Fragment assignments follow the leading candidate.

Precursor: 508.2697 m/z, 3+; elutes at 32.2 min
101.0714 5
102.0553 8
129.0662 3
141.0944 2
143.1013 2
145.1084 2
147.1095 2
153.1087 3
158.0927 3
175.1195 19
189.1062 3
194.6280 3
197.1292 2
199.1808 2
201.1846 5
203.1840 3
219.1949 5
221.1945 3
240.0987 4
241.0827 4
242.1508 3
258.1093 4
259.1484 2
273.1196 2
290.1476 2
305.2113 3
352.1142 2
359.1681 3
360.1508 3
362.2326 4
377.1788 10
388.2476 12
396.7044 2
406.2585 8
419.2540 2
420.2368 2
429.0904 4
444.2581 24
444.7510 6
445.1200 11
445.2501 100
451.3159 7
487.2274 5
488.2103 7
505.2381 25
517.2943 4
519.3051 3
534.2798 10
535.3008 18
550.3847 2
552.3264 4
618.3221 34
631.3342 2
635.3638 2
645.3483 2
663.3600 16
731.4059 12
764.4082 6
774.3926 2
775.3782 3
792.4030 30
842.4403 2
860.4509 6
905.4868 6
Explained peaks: 175.1195 is y1 +R; 290.1476 is y2 +D; 377.1788 is y3 +S; 505.2381 is y4 +Q; 618.3221 is y5 +I; 731.4059 is y6 +I; 860.4509 is y7 +E; 406.2585 is b1 +[iTRAQ8plex]-T; 535.3008 is b2 +E; 663.3600 is b3 +Q; 792.4030 is b4 +E; 905.4868 is b5 +I; 158.0927 is y1-NH3; 273.1196 is y2-NH3; 359.1681 is y3-H2O; 360.1508 is y3-NH3; 487.2274 is y4-H2O; 488.2103 is y4-NH3; 842.4403 is y7-H2O; 517.2943 is b2-H2O; 645.3483 is b3-H2O; 774.3926 is b4-H2O; 775.3782 is b4-NH3; 635.3638 is a3; 764.4082 is a4; 240.0987 is internal EQ-H2O; 242.1508 is internal IQ; 258.1093 is internal EQ; 101.0714 is immonium Q; 102.0553 is immonium E; 305.2113 is intact tag
Candidate sequences:
1) [iTRAQ8plex]-TEQEIIQSDR, 99%
Mods: an iTRAQ 8-plex tag on the N-terminus
Formula: C56[13C]7H107N18[15N]O24
Theoretical neutral mass: 1521.7942 Da
Precursor error: -4.5 ppm
Intensity explained: 52%
Cleavages seen: 9 of 9
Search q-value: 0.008
Source protein: Tuftelin-interacting protein 11 (Tfip11, Q5U2Y6)
Residues: 331-340
Order taken from the database: none

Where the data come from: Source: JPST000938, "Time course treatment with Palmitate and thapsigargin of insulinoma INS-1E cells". Organism: Rattus rattus. Sample details: material: INS-1E insulinoma cells; strain: INS-1E. Proteolytic enzyme: trypsin. MS/MS on LTQ Orbitrap Velos, fragmentation by HCD.